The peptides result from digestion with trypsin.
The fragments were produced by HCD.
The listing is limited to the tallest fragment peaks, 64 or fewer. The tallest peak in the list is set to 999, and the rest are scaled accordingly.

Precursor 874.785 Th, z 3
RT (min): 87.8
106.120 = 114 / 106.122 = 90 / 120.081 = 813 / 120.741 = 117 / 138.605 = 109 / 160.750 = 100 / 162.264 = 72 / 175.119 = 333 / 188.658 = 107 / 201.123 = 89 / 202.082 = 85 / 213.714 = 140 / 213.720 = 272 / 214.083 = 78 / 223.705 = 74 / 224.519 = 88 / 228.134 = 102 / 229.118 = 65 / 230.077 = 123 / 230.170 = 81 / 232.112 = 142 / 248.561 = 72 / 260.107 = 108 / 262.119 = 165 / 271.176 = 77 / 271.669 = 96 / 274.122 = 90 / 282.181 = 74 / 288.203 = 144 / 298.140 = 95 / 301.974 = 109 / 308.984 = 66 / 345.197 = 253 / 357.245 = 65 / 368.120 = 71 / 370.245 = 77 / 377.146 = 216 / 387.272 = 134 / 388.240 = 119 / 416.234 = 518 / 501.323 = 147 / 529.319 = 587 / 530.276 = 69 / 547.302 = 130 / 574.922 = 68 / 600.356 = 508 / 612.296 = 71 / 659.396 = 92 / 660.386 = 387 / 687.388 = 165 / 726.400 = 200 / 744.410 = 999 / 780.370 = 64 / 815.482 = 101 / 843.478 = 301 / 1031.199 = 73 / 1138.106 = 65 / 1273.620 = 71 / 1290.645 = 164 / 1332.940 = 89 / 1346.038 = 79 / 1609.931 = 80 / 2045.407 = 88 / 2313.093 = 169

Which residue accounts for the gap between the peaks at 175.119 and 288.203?
Here the gap is 113.084, a match for leucine or isoleucine (L/I) with its residue mass of 113.084.

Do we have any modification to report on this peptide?
Yes: a TMT 6/10/11-plex tag on the N-terminus and carbamidomethylation on C20.

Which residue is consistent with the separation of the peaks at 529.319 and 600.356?
Delta = 71.037; match: alanine (A) (residue mass 71.037).

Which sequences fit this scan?
[+229.1629]-DAIASGVFNDLGSGSNIDLC[+57.0215]VIR
Match confidence: secure, 99%

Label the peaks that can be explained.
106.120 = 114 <n/a> / 106.122 = 90 <n/a> / 120.081 = 813 <imm. F> / 120.741 = 117 <n/a> / 138.605 = 109 <n/a> / 160.750 = 100 <n/a> / 162.264 = 72 <n/a> / 175.119 = 333 <y1+> / 188.658 = 107 <n/a> / 201.123 = 89 <internal-DL-CO> / 202.082 = 85 <internal-SN> / 213.714 = 140 <n/a> / 213.720 = 272 <n/a> / 214.083 = 78 <n/a> / 223.705 = 74 <n/a> / 224.519 = 88 <n/a> / 228.134 = 102 <internal-NI> / 229.118 = 65 <internal-DL> / 230.077 = 123 <internal-ND> / 230.170 = 81 <whole tag> / 232.112 = 142 <internal-C[+57.0215]V-CO> / 248.561 = 72 <n/a> / 260.107 = 108 <internal-C[+57.0215]V> / 262.119 = 165 <internal-FN> / 271.176 = 77 <y2-NH3+> / 271.669 = 96 <n/a> / 274.122 = 90 <internal-LC[+57.0215]> / 282.181 = 74 <n/a> / 288.203 = 144 <y2+> / 298.140 = 95 <n/a> / 301.974 = 109 <n/a> / 308.984 = 66 <n/a> / 345.197 = 253 <b1+> / 357.245 = 65 <n/a> / 368.120 = 71 <n/a> / 370.245 = 77 <y3-NH3+> / 377.146 = 216 <internal-FND> / 387.272 = 134 <y3+> / 388.240 = 119 <a2+> / 416.234 = 518 <b2+> / 501.323 = 147 <a3+> / 529.319 = 587 <b3+> / 530.276 = 69 <y4-NH3+> / 547.302 = 130 <y4+> / 574.922 = 68 <n/a> / 600.356 = 508 <b4+> / 612.296 = 71 <n/a> / 659.396 = 92 <a5+> / 660.386 = 387 <y5+> / 687.388 = 165 <b5+> / 726.400 = 200 <b6-H2O+> / 744.410 = 999 <b6+> / 780.370 = 64 <n/a> / 815.482 = 101 <a7+> / 843.478 = 301 <b7+> / 1031.199 = 73 <n/a> / 1138.106 = 65 <n/a> / 1273.620 = 71 <y12-NH3+> / 1290.645 = 164 <y12+> / 1332.940 = 89 <n/a> / 1346.038 = 79 <n/a> / 1609.931 = 80 <n/a> / 2045.407 = 88 <n/a> / 2313.093 = 169 <n/a>

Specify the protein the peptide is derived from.
Proteasome subunit beta (Prosbeta2, Q9VUJ1), residues 196 to 218.